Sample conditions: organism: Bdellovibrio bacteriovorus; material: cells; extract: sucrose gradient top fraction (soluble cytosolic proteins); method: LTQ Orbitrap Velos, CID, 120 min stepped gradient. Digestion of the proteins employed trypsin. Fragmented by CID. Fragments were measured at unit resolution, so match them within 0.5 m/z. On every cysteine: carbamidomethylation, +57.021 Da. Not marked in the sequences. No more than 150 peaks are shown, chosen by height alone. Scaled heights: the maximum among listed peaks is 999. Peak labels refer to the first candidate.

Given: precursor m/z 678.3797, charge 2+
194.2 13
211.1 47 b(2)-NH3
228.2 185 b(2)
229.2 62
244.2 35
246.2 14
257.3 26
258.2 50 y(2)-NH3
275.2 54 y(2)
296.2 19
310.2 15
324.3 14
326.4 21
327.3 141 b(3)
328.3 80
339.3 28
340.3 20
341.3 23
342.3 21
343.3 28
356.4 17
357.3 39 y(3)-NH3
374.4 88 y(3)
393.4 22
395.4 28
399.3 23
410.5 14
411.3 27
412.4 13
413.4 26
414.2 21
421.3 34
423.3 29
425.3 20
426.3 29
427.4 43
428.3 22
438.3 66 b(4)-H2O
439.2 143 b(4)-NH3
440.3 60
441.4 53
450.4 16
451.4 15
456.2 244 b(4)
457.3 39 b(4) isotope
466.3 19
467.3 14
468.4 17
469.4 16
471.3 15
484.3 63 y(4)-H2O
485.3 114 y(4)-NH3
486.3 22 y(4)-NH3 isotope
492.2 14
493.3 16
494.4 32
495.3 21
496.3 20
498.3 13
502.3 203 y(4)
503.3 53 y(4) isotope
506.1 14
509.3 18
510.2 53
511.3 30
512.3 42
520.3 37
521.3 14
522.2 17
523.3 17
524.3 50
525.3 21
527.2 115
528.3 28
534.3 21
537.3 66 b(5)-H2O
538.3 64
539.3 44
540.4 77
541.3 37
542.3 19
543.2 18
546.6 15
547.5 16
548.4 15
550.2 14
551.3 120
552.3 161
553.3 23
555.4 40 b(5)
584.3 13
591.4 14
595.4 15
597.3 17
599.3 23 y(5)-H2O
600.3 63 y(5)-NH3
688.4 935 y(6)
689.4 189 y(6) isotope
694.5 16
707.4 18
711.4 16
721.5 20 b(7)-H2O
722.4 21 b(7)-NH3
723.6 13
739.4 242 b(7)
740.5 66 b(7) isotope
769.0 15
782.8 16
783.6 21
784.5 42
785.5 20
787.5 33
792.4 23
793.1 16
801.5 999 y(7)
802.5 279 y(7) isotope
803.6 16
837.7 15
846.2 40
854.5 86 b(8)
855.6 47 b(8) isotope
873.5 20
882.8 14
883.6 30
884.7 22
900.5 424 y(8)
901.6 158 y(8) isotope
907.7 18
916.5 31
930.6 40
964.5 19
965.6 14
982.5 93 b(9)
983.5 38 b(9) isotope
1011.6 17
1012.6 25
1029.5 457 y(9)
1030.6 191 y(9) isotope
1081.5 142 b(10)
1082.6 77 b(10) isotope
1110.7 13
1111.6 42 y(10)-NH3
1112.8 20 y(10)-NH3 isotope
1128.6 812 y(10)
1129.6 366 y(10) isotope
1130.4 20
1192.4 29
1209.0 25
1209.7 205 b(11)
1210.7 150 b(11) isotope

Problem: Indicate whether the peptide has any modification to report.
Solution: Modifications to report: none.

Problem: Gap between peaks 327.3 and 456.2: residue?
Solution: Peak-to-peak difference 128.9; matches glutamate (E), residue mass 129.0.

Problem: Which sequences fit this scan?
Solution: VQVEVLADQVQK
Estimated confidence: secure, 99%

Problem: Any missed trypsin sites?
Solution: Zero missed sites.

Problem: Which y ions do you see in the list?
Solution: y2, y3, y4, y6, y7, y8, y9 and y10.

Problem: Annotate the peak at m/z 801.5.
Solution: That's y(7) at m/z 801.5, in other words the last 7 residues (LADQVQK), charge 1+.

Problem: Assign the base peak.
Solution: mz=801.5; ion=y(7); description=the last 7 residues (LADQVQK), charge 1+